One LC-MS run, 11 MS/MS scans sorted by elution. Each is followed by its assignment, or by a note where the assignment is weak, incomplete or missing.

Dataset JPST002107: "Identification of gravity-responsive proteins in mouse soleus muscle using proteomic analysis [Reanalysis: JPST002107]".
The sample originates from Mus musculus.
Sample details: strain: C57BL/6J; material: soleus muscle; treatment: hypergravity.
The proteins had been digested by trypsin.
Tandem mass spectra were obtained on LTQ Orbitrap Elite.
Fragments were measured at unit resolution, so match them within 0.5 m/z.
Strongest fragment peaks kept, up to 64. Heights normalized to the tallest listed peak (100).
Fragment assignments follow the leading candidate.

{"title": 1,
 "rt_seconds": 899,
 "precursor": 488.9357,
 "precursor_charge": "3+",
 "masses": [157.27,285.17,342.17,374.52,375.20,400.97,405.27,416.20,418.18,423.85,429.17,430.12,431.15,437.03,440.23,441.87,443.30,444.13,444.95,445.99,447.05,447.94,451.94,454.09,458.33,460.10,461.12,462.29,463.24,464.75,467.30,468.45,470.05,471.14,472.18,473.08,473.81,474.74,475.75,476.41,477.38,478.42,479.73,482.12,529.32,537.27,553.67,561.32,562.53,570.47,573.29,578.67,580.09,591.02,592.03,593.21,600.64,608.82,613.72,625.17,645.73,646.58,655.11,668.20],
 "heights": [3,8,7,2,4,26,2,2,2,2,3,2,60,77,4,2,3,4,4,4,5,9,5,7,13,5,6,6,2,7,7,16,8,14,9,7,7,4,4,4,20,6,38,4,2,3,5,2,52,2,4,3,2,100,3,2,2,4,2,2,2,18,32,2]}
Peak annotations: 562.53 is y11++; 591.02 is y12++ +G; 655.11 is y13++ +Q; 437.03 is y13+++; 470.05 is y14+++ +V; 431.15 is b14+++
Proposed peptide: GVQGPP(+15.99)GPTGKP(+15.99)GKR
P(correct): 20%
Other possibilities: GVQGPPGP(+15.99)TGKP(+15.99)GKR, probability 10%
The fragments leave the site open.

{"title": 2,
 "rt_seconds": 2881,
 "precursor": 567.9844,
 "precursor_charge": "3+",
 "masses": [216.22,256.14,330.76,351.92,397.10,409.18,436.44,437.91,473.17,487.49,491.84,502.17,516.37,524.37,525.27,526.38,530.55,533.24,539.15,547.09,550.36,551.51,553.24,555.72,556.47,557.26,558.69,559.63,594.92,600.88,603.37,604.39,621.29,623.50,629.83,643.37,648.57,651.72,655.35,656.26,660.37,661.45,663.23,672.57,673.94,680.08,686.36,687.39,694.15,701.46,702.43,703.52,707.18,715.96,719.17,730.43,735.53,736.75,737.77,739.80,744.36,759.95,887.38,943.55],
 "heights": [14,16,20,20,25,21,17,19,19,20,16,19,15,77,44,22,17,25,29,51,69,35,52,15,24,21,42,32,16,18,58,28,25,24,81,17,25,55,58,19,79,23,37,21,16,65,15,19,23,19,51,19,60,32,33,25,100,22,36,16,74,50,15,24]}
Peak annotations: 516.37 is y4+; 603.37 is y5+ +S; 702.43 is y6+ +V; 558.69 is y9++ +DE(+57.02)L; 623.50 is y10++ +E; 680.08 is y11++ +L; 744.36 is y12++ +Q; 539.15 is y13+++ +K; 216.22 is b2+ +SK; 701.46 is b6+; 887.38 is b7+ +E(+57.02); 550.36 is b9++ +LV; 604.39 is y5+ 13C; 703.52 is y6+ 13C
Proposed peptide: SKQLEDE(+57.02)LVSLQKK
P(correct): 25%
Other possibilities: SKQLE(+57.02)DELVSLQKK, probability 20%; SKQLED(+57.02)ELVSLQKK, probability 10%; SK(+57.02)QLEDELVSLQKK, probability 10%
The fragments leave the site open.

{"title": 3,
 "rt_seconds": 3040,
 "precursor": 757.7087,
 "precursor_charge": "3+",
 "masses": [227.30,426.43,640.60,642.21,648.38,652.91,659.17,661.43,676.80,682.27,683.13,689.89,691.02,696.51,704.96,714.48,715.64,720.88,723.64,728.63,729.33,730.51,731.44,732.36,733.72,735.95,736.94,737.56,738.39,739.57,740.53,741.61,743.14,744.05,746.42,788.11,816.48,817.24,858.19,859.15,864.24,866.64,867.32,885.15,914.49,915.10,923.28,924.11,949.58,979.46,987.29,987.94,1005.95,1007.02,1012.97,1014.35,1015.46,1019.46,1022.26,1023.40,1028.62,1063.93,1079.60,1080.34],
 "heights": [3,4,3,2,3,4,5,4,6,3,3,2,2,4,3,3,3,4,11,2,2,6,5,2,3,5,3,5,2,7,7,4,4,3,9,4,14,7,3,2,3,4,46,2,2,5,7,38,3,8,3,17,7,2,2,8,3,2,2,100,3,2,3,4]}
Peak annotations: 648.38 is y5+; 864.24 is y7+ +SE; 816.48 is y14++; 867.32 is y15++ +T; 987.94 is y17++ +QI; 1023.40 is y18++ +A; 1079.60 is y19++ +L; 227.30 is b2+ +IL; 1014.35 is y18-H2O++ or y18-NH3++
Proposed peptide: ILAQITGTEHLTESEND(+57.02)NTK
P(correct): 45%
Other possibilities: ILAQITGTEH(+57.02)LTESENDNTK, probability 10%; ILAQITGTEHLTESE(+57.02)NDNTK, probability 10%; ILAQITGTEHLTESENDNTK(+57.02), probability 5%
The fragments leave the site open.

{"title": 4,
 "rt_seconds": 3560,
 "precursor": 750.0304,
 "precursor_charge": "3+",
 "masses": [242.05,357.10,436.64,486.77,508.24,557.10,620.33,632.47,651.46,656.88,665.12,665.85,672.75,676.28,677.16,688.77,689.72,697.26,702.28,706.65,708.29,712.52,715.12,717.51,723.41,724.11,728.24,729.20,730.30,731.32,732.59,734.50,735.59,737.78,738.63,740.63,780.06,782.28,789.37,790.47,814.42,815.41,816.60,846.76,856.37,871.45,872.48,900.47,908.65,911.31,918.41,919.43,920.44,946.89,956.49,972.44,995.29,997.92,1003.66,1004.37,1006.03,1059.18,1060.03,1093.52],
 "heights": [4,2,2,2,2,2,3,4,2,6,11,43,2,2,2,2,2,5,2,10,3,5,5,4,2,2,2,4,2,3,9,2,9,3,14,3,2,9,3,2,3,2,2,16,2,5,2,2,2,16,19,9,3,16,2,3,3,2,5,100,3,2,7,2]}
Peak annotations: 620.33 is y5+; 632.47 is y11++; 782.28 is y14++ +AVE; 846.76 is y15++ +E; 911.31 is y16++ +E; 946.89 is y17++ +A; 1004.37 is y18++ +D; 242.05 is b2+ +LQ; 557.10 is b5+ +DAE; 856.37 is b8+ +EAV
Proposed peptide: LQDAEEAVEAVNAKC(+57.02)SSLE(+57.02)K
P(correct): 40%
Other possibilities: LQDAEEAVEAVNAK(+57.02)C(+57.02)SSLEK, probability 25%; LQDAEEAVEAVNAKC(+57.02)SSLEK(+57.02), probability 5%
The fragments leave the site open.

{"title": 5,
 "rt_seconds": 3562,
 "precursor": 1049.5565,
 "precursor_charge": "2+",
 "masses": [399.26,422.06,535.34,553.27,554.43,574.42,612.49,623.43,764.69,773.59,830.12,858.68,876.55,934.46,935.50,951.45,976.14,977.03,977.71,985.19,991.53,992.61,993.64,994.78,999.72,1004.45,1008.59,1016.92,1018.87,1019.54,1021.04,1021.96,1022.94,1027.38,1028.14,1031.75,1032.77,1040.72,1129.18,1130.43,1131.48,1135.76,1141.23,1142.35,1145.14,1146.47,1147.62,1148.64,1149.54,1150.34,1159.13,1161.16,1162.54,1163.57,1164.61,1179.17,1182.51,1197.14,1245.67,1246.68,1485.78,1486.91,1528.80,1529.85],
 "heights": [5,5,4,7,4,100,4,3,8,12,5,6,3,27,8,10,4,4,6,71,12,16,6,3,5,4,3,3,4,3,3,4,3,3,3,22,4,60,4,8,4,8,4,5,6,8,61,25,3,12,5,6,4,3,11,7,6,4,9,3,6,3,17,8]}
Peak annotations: no assignments
Proposed peptide: no reliable match

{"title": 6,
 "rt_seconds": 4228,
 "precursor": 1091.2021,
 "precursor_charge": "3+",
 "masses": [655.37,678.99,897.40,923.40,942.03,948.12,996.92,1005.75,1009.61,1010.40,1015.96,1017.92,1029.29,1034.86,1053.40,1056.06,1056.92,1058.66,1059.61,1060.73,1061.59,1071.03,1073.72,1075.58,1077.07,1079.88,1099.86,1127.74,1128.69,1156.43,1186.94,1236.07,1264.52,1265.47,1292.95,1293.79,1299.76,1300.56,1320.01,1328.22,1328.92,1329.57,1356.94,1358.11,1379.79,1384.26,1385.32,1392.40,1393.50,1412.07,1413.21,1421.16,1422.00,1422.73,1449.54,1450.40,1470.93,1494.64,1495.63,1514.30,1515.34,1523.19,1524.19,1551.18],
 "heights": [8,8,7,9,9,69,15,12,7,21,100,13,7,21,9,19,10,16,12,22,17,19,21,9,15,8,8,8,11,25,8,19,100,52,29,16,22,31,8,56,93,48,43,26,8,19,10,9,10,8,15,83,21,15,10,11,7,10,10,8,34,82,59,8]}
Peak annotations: 655.37 is y6+; 1058.66 is y9+ +FQQ; 1356.94 is y12+ +GLQ; 678.99 is y12++; 897.40 is y16++; 1264.52 is y23++; 1328.22 is y25++ +GA; 1421.16 is y27++ +GQ; 1494.64 is y28++ +F; 1523.19 is y29++ +G; 1015.96 is y29+++; 1053.40 is y30+++ +I; 1075.58 is b11+; 1236.07 is y22++ or b24-H2O++; 1299.76 is y11+ or y24++; 1392.40 is y26++ or b27-H2O++; 1059.61 is y9+ 13C; 1358.11 is y12+ 13C
Proposed peptide: (+57.02)-GIGFGQGAGC(+57.02)LSTDTGEHLGLQFQQSPKPAR
P(correct): 25%
Other possibilities: GIGFGQGAGC(+57.02)LSTDTGEH(+57.02)LGLQFQQSPKPAR, probability 20%; GIGFGQGAGC(+57.02)LSTDTGE(+57.02)HLGLQFQQSPKPAR, probability 10%; GIGFGQGAGC(+57.02)LSTD(+57.02)TGEHLGLQFQQSPKPAR, probability 10%
The fragments leave the site open.

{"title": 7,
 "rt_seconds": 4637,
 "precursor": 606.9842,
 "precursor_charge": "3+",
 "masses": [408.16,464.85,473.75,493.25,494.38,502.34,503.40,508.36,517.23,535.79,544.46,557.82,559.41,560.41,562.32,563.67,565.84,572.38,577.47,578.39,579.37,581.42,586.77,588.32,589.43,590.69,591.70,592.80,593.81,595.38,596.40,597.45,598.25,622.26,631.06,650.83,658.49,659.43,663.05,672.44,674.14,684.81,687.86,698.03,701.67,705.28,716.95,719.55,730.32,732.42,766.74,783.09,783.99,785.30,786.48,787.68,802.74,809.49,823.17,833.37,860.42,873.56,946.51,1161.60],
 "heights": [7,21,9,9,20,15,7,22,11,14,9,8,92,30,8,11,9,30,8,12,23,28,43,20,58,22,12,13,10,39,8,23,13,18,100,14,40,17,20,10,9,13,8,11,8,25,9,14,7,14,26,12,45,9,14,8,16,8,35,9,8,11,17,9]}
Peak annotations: 502.34 is y4+; 559.41 is y5+ +G; 658.49 is y6+ +V; 786.48 is y7+ +Q; 873.56 is y8+ +S; 544.46 is y10++ +TL; 809.49 is y14++; 732.42 is b6+; 833.37 is b7+ +T; 946.51 is b8+ +L; 473.75 is b8++; 517.23 is b9++ +S; 1161.60 is b10+ +Q; 581.42 is b10++; 631.06 is b11++ +V; 716.95 is b13++ +GD; 766.74 is b14++ +V; 823.17 is b15++ +L; 572.38 is b10-H2O++; 560.41 is y5+ 13C; 787.68 is y7+ 13C
Proposed peptide: (+43.01)-TGEC(+57.02)KITLSQVGDVLR
P(correct): 60%
Other possibilities: TGEC(+57.02)K(+43.01)ITLSQVGDVLR, probability 15%
The fragments leave the site open.

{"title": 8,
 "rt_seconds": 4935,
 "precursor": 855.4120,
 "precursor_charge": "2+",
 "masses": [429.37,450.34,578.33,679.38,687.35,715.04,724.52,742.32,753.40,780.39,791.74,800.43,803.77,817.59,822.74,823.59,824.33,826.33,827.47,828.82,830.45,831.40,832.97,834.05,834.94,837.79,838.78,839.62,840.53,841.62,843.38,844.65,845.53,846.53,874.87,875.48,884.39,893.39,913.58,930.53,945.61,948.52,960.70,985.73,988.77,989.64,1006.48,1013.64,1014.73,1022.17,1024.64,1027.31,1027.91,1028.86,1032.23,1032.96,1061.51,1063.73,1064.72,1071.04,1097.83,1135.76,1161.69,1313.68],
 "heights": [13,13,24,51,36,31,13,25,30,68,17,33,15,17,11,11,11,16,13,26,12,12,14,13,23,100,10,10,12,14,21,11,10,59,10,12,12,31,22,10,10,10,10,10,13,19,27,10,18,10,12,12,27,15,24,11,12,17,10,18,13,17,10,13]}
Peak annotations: 450.34 is y3+ +C(+57.02)DR; 578.33 is y4+ +Q; 679.38 is y5+ +T; 780.39 is y6+ +T; 893.39 is y7+ +L; 1006.48 is y8+ +L; 1135.76 is y9+ +E; 817.59 is b6+; 930.53 is b7+ +L; 875.48 is y7-H2O+; 429.37 is b3-NH3+; 687.35 is b5-NH3+; 800.43 is b6-NH3+; 913.58 is b7-NH3+; 1013.64 is b8-H2O+; 846.53 is precursor-H2O++
Proposed peptide: (+57.02)-QFLEELLTTQC(+57.02)DR
P(correct): 50%
Other possibilities: QFLE(+57.02)ELLTTQC(+57.02)DR, probability 15%
The fragments leave the site open.

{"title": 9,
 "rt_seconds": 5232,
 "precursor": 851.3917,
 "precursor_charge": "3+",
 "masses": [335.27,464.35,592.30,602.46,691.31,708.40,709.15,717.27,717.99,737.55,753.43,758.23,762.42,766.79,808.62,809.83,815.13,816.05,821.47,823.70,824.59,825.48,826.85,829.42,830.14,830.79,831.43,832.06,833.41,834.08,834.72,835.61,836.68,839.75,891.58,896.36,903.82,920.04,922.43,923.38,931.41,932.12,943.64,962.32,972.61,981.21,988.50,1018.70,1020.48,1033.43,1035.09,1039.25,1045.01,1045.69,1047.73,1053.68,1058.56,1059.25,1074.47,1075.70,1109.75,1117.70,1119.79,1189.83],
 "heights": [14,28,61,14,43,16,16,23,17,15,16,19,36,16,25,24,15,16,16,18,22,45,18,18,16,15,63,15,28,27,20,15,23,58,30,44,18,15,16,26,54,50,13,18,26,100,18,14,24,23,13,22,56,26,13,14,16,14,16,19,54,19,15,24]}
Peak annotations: no assignments
Proposed peptide: none found

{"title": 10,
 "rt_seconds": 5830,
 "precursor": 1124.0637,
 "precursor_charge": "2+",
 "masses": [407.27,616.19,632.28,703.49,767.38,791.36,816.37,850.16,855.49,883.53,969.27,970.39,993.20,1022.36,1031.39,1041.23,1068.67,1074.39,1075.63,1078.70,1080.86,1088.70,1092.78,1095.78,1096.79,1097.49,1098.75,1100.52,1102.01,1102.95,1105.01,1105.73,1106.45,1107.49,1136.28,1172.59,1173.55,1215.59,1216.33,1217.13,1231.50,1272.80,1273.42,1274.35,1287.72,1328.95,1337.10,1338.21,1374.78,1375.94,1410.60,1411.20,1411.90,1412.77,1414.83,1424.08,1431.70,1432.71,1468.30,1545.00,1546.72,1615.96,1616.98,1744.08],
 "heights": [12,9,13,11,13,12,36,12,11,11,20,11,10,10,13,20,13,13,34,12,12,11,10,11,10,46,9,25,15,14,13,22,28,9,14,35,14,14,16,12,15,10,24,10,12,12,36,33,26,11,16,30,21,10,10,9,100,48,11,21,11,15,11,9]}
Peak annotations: 407.27 is y3+ +YPK; 1075.63 is y9+; 1287.72 is y11+ +DP; 1374.78 is y12+ +S; 1431.70 is y13+ +G; 1545.00 is y14+ +I; 1615.96 is y15+ +A; 1744.08 is y16+ +Q; 1080.86 is y19++ +PW(+3.99)E; 632.28 is b5+; 816.37 is b7+ +AI; 855.49 is b8-H2O+; 703.49 is b6+ or y6-NH3+; 1172.59 is y10+ or b11+; 1414.83 is b13+ or y13-NH3+; 1375.94 is y12+ 13C; 1432.71 is y13+ 13C; 1616.98 is y15+ 13C
Proposed peptide: SPW(+3.99)EQAIGSDPELLEALYPK
P(correct): 85%

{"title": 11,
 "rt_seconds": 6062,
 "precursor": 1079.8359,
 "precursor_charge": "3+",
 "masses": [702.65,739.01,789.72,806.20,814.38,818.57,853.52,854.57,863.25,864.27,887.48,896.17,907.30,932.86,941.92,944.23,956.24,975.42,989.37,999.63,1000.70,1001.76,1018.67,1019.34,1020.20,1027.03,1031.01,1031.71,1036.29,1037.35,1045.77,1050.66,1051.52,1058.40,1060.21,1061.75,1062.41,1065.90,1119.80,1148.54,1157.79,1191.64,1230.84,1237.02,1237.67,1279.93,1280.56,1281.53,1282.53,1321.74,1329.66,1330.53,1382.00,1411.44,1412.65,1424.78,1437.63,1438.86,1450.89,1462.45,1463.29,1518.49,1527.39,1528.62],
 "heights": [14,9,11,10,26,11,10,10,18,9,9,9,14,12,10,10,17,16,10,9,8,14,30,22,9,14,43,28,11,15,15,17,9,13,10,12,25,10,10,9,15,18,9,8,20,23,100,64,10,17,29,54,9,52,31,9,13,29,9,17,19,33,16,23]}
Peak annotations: no assignments
Proposed peptide: not identified